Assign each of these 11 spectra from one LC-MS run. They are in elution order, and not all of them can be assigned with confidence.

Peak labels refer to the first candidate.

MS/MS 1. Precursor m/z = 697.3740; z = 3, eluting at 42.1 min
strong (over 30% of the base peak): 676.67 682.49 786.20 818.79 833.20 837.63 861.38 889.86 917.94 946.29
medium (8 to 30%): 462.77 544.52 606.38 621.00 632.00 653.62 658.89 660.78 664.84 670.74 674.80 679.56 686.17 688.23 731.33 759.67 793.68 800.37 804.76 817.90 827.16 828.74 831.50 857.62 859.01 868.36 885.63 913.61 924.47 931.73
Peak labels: nothing assigned
Candidates: none found

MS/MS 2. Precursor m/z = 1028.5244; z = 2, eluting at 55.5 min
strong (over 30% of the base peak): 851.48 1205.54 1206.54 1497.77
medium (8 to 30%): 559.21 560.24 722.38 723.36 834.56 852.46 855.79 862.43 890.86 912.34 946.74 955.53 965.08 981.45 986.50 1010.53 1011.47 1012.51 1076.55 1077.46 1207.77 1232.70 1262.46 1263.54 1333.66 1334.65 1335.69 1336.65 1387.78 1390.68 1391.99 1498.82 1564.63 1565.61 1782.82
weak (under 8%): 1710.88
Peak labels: 1205.54 is y10, 1206.54 is y10 M+1, 851.48 is b6 or y7, 1497.77 is b11, 559.21 is y5, 1334.65 is b10, 1498.82 is b11 M+1, 1076.55 is b8, 723.36 is b5, 722.38 is y6, 1333.66 is y11, 1335.69 is b10 M+1, 1077.46 is b8 M+1, 862.43 is y14++
Candidates:
1. FK(cam)LNYKPQEEYPDLSK [very low, 35%]
2. (cam)-FKLNYKPQEEYPDLSK [very low, 30%]
Same sequence; the site is what is uncertain.

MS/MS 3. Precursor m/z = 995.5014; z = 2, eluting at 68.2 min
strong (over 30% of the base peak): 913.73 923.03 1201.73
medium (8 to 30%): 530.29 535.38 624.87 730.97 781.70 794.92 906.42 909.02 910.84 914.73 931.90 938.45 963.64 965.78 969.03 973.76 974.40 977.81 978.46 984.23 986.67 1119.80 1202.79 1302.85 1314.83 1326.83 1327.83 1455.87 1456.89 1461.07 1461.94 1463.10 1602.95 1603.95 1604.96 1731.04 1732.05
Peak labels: 913.73 is b16-H2O++, 1461.07 is y12, 1455.87 is b13, 530.29 is b5, 1602.95 is b14, 1461.94 is y12 M+1, 1603.95 is b14 M+1, 1731.04 is b15, 1456.89 is b13 M+1, 1732.05 is b15 M+1, 1326.83 is b12, 986.67 is precursor-H2O++, 1119.80 is y9, 1327.83 is b12 M+1, 781.70 is y13++
Candidates:
1. C(pyrocam)ATITPDEARVEEFKLK [medium, 70%]

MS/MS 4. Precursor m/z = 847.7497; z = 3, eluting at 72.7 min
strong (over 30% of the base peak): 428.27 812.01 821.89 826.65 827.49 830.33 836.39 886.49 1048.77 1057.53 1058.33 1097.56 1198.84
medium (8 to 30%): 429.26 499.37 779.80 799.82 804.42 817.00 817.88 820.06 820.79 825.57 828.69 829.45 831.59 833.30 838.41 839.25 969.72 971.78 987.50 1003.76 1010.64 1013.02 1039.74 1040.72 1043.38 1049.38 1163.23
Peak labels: 428.27 is y4, 1057.53 is b19++, 1048.77 is b19-H2O++, 886.49 is y8, 1013.02 is b18-H2O++, 499.37 is y5, 804.42 is y15++, 429.26 is y4 M+1, 987.50 is y9
Candidates:
1. YDN(deam)SLKIVSNASC(cam)TTNC(cam)LAPLAK [low, 40%]
2. YDNSLKIVSN(deam)ASC(cam)TTNC(cam)LAPLAK [very low, 15%]
Same sequence; the site is what is uncertain.

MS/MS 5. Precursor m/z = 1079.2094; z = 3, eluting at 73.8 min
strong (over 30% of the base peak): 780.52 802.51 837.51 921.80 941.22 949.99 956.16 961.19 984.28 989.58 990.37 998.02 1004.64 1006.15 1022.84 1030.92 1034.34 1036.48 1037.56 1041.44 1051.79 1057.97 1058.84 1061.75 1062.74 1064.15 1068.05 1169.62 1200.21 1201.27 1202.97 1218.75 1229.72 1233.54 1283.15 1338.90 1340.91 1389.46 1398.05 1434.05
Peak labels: 1233.54 is y21++, 1062.74 is y18++, 1229.72 is y10, 1283.15 is y22++, 837.51 is y7, 1398.05 is y24++, 1338.90 is b13, 1006.15 is y17++, 1200.21 is b22++
Candidates:
1. LGVTADDVKNVIIWGNHSSTQYPDVNH(cam)AK [very low, 15%]
2. LGVTADDVKNVIIWGNHSSTQYPD(cam)VNHAK [very low, 10%]
Same sequence; the site is what is uncertain.

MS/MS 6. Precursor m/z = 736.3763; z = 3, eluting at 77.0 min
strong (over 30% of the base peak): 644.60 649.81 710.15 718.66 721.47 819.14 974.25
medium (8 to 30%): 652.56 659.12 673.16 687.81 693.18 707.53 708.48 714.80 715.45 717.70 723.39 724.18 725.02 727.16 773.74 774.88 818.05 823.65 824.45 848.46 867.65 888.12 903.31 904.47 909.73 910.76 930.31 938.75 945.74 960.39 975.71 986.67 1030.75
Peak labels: 974.25 is y18++, 644.60 is y7, 652.56 is b11++, 773.74 is y8 or b13-H2O++, 904.47 is y9, 659.12 is y12++, 708.48 is y13++, 975.71 is y10, 888.12 is y16++, 818.05 is b14++, 867.65 is b15++, 903.31 is b16++, 938.75 is b17++, 823.65 is y15++, 945.74 is y17++
Candidates:
1. FLGDEETVRK(cam)AMEAVAAQGK [low, 55%]
2. FLGDEE(cam)TVRKAMEAVAAQGK [very low, 10%]
Same sequence; the site is what is uncertain.

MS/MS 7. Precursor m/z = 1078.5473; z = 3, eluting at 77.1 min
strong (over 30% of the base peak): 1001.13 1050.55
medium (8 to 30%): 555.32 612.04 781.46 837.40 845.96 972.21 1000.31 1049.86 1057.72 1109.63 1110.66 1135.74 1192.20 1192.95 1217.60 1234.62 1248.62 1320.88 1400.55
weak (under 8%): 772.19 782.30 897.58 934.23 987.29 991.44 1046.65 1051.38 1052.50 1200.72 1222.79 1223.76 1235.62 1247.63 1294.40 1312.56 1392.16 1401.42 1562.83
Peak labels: 1050.55 is y18++, 781.46 is y13++, 1192.20 is y21++, 1109.63 is y9, 1400.55 is y24++, 1110.66 is y9 M+1, 555.32 is y9++, 1234.62 is b11, 612.04 is y10++, 1217.60 is b11-NH3, 845.96 is y14++, 897.58 is y7, 1235.62 is b11 M+1, 934.23 is y24+++, 1222.79 is y10
Candidates:
1. YASIC(cam)QQNGIVPIVEPEILPDGDH(cam)DLKR [very low, 10%]
2. YASIC(cam)QQNGIVPIVEPEILPDGDHDLK(cam)R [very low, 10%]
3. YASIC(cam)QQNGIVPIVEPEILPDGD(cam)HDLKR [very low, 5%]
4. YASIC(cam)QQNGIVPIVEPEILPDGDHD(cam)LKR [very low, 5%]
Same sequence; the site is what is uncertain.

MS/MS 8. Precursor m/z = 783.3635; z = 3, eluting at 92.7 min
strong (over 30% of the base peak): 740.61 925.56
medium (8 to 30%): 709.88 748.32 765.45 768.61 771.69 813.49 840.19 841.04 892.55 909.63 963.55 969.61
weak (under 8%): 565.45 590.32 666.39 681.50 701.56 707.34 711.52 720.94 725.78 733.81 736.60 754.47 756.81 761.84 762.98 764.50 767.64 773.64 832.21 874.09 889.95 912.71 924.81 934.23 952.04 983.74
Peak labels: 813.49 is y6, 709.88 is b14-H2O++, 768.61 is b15++, 892.55 is b17++, 963.55 is b9, 969.61 is y8, 666.39 is y5, 912.71 is y7, 565.45 is y4
Candidates:
1. WGEAGAEYVVESTGVFTTM(cam)EK [very low, 20%]
2. WGEAGAEYVVESTGVFTTME(cam)K [very low, 20%]
Same sequence; the site is what is uncertain.

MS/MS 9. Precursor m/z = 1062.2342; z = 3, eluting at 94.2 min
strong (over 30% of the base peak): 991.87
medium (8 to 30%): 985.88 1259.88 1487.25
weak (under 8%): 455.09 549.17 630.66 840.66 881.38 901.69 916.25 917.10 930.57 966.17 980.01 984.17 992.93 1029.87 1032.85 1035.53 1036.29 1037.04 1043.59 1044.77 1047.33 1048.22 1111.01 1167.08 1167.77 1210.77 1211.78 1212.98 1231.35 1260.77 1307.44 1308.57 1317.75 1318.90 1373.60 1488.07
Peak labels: 991.87 is y27+++, 985.88 is y27-H2O+++ or y27-NH3+++, 1259.88 is y23++ or y11, 1487.25 is y27++, 916.25 is y25+++, 966.17 is y17++, 1231.35 is y22++, 1111.01 is y20++
Candidates:
1. VIPELN(deam)GKLTGMAFRVPTPNVSVVDLTC(cam)R [very low, 25%]
2. VIPELNGKLTGMAFRVPTPN(deam)VSVVDLTC(cam)R [very low, 15%]
Same sequence; the site is what is uncertain.

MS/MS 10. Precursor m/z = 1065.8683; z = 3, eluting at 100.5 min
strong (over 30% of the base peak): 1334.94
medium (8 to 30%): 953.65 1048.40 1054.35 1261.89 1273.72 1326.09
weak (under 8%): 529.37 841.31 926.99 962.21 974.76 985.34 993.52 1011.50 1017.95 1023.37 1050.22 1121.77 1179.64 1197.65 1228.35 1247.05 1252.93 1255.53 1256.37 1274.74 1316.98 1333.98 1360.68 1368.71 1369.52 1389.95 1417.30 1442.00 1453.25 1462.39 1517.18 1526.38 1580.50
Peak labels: 1326.09 is y25-NH3++, 1273.72 is y11, 962.21 is b19++, 985.34 is y28+++, 1274.74 is y11 M+1, 1228.35 is y23++, 841.31 is b17++, 993.52 is b9, 1442.00 is y27++, 1197.65 is b11, 1368.71 is b26++, 1050.22 is b10, 529.37 is b5
Candidates:
1. ELASQPDVDGFLVGGASLKPEFVDIINAKQ, carrying a calcium ion in place of two protons (+37.947 Da) at an undetermined site [low, 40%]

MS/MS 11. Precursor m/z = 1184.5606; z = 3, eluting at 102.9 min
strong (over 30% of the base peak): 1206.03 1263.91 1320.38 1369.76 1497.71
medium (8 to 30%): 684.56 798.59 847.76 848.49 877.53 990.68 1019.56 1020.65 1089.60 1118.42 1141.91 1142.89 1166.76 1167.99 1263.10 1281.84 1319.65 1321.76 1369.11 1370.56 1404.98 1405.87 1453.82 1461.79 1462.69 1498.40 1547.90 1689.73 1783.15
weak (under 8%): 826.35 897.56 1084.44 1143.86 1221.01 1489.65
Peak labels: 1497.71 is y28++, 1206.03 is y22++, 1141.91 is y20++, 1263.10 is y23++, 1404.98 is y26++, 1319.65 is y24++, 1019.56 is y9, 1461.79 is y27++, 1689.73 is b33++, 684.56 is y6, 1369.11 is y25++, 897.56 is b10-NH3, 1084.44 is y19++
Candidates:
1. AEGSDVANAVLDGADC(cam)IMLSGETAK(cam)GDYPLEAVR [very low, 15%]
2. AEGSDVANAVLDGADC(cam)IM(cam)LSGETAKGDYPLEAVR [very low, 10%]
3. AEGSDVANAVLDGADC(cam)IMLSGETAKGD(cam)YPLEAVR [very low, 5%]
Same sequence; the site is what is uncertain.

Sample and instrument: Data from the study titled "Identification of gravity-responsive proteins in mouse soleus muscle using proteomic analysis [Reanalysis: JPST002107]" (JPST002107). The sample is from Mus musculus. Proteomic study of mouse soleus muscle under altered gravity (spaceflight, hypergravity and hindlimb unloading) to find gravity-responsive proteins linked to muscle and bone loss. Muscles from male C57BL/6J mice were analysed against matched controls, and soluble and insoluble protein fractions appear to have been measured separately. Sample conditions: strain: C57BL/6J; material: soleus muscle; treatment: hypergravity. Protease used: trypsin. Acquisition was done on LTQ Orbitrap Elite. The fragment scans are low resolution (about ±0.5 m/z).